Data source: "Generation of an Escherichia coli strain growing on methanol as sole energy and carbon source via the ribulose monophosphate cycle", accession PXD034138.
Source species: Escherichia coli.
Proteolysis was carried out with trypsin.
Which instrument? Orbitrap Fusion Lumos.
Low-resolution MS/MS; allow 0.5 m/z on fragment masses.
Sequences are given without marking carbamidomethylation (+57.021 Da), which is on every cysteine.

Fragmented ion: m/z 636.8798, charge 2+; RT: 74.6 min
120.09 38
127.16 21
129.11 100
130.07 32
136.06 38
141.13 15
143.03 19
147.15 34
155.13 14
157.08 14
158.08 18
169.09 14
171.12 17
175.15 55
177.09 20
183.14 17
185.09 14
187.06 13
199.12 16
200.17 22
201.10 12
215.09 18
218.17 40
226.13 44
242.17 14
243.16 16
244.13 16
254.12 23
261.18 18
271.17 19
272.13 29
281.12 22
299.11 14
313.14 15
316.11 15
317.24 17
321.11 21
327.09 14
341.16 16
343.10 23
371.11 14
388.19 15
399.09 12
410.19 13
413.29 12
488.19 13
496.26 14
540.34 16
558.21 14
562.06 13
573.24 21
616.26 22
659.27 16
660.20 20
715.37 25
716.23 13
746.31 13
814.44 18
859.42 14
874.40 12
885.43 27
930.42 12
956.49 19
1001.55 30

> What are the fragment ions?
| m/z | ion |
|---|---|
| 147.15 | y1+ |
| 218.17 | y2+ |
| 317.24 | y3+ |
| 388.19 | y4+ |
| 558.21 | y6+ |
| 299.11 | b3+ |
| 616.26 | b6+ |
| 715.37 | b7+ |
| 814.44 | b8+ |
| 885.43 | b9+ |
| 956.49 | b10+ |
| 129.11 | y1-H2O+ |
| 169.09 | b2-NH3+ |
| 281.12 | b3-H2O+ |
| 158.08 | a2+ |
| 271.17 | a3+ |
| 716.23 | b7+ isotope |

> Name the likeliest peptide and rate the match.
KGLTSEVVAAVAK
Probability: 99%
Lower-ranked matches: n/a

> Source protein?
Ethanolamine ammonia-lyase large subunit (eutB, P0AEJ7), residues 115 to 127.

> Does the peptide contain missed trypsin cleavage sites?
The sequence shows 1: after K1.

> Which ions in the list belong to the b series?
b3, b6, b7, b8, b9 and b10.

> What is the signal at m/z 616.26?
Identity of m/z 616.26: b6+ - the first 6 residues (KGLTSE), charge 1+.